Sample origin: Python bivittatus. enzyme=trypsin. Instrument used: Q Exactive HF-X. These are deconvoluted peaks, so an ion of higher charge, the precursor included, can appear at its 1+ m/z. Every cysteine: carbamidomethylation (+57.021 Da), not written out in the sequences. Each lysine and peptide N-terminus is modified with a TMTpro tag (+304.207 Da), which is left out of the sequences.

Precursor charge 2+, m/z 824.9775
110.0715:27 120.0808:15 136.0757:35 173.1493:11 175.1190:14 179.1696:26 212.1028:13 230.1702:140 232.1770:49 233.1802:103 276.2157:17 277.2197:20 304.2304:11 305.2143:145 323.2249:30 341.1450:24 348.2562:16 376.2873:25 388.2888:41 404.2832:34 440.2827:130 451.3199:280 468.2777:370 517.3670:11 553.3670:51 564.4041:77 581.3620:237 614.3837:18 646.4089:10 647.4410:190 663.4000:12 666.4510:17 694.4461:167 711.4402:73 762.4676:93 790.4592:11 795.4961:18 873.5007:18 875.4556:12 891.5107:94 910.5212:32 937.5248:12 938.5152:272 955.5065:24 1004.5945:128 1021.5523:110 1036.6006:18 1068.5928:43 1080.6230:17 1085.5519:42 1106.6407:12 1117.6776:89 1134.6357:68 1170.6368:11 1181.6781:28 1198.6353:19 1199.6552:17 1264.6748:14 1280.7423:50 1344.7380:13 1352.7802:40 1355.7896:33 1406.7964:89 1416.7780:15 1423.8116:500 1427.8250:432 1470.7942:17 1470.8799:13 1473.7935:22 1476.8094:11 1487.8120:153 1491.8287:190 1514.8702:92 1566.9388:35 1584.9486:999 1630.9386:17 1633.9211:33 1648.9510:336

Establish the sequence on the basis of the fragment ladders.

Given a precursor m/z of 824.9775 and a charge of 2+, the neutral mass equals 1647.940 Da.

Here is the y series, read from the C-terminus and starting from water plus a proton (19.018):
y1 451.3199: +432.3021 = K(+304.21)
y2 564.4041: +113.0842 = L/I
y3 711.4402: +147.0361 = M(+15.99)
y5 955.5065: +244.0663 = a gap that may be D + E (this step gives no order)
y6 1068.5928: +113.0863 = L/I
y7 1181.6781: +113.0853 = L/I
Subtracting the last y ion from MH+: 467.27 = Y with the terminal +304.21

Beginning at a proton (1.007), read the b ions from the N-terminus:
b1 468.2777: +467.2704 = Y with the terminal +304.21
b2 581.3620: +113.0843 = L/I
b3 694.4461: +113.0841 = L/I
b5 938.5152: +244.0691 = a gap that may be D + E, or M(+15.99) + P (this step gives no order)
b6 1085.5519: +147.0367 = M(+15.99)
b7 1198.6353: +113.0834 = L/I
The whole peptide (MH+ - H2O) lies 432.30 above the last b ion, matching K(+304.21)

Result: YLL[gap 244.0691]M[+15.9949]LK, incomplete where a mass is shown. Any L could be I.

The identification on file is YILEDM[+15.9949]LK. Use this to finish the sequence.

The gap of 244.0691 is ED, calculated 244.070.
Calculated mass 1647.940 Da; observed 1647.940 Da.

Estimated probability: 99%
Marked peaks: b(1) at 468.2777 | precursor at 1648.9510 | y(1) at 451.3199 | b(5) at 938.5152 | b(2) at 581.3620 | y(3)-CH4SO at 647.4410 | b(3) at 694.4461 | cleaved tag at 305.2143 | a(1) at 440.2827 | y(6)-CH4SO at 1004.5945 | b(6)-CH4SO at 1021.5523 | y(5)-CH4SO at 891.5107 | y(4)-CH4SO at 762.4676 | y(7)-CH4SO at 1117.6776 | y(2) at 564.4041 | y(3) at 711.4402 | b(7)-CH4SO at 1134.6357 | a(2) at 553.3670 | y(6) at 1068.5928 | b(6) at 1085.5519 | immonium Y at 136.0757 | a(5) at 910.5212 | y(7) at 1181.6781 | y(5) at 955.5065 | b(7) at 1198.6353 | a(3) at 666.4510 | a(7) at 1170.6368